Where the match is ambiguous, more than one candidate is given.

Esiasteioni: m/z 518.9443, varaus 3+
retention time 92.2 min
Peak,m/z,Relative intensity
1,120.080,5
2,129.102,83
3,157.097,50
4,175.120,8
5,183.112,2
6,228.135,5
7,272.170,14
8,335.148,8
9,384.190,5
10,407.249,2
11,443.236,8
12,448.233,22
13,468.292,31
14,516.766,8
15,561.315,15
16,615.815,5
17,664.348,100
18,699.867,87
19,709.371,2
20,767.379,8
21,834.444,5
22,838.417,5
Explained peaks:
129.102: a2
157.097: b2
175.120: y1
228.135: b3
335.148: y2
443.236: y13^3
448.233: y3
561.315: y4
615.815: y12^2
664.348: y13^2
699.867: y14^2
Proposed sequence: GVAPVRGGGAGDLLC[Carbamidomethyl]R
Probability correct: 0.90
PTMs: carbamidomethylation on C15 | Calculated monoisotopic mass: 1553.8096 Da | Precursor mass error: +0.9 ppm | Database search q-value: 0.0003 | Protein: Chaperone protein DnaJ (dnaJ, Q88DU3) | Protein positions: 312-327 | Species: Pseudomonas putida | Precursor neutral mass: 1553.811 Da | Order taken from the database: G1-V2, V5-D12

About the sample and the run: The biological material was derived from Pseudomonas putida KT2440. Experimental condition: strain: PaW85 (KT2440 isogenic); material: whole cells; genotype: wild type; medium: M9 glucose + casamino acids; time: mid-log phase. The digesting enzyme was trypsin. The data come from LTQ Orbitrap XL.